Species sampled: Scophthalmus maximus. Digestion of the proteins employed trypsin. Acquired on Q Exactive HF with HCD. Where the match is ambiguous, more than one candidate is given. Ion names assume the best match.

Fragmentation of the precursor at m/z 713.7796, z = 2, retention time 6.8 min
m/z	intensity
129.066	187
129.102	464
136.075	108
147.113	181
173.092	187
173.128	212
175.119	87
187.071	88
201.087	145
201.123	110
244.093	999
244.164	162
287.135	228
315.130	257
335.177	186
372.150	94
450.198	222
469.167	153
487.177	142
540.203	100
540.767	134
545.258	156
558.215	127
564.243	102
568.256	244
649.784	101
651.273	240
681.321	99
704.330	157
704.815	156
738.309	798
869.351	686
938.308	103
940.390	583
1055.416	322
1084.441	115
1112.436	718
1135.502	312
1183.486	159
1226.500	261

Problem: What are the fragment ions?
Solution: 147.11 y1 +K; 335.18 y3 +GM; 450.20 y4 +N(+0.98); 564.24 y5 +N; 651.27 y6 +S; 738.31 y7 +S; 869.35 y8 +M; 940.39 y9 +A; 1055.42 y10 +D; 1112.44 y11 +G; 1183.49 y12 +A; 129.07 b2 +AG; 244.09 b3 +D; 315.13 b4 +A; 372.15 b5 +G; 487.18 b6 +D; 558.22 b7 +A; 129.10 y1-H2O; 469.17 b6-H2O; 540.20 b7-H2O; 287.14 a4; 187.07 internal DA

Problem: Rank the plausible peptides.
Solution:
1. AGDAGDAMSSNN(+0.98)GMK	confident

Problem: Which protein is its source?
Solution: Fibrinogen C-terminal domain-containing protein (LOC118319950, A0A8D3EBJ7), residues 80 to 94.

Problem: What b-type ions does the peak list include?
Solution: b2, b3, b4, b5, b6 and b7.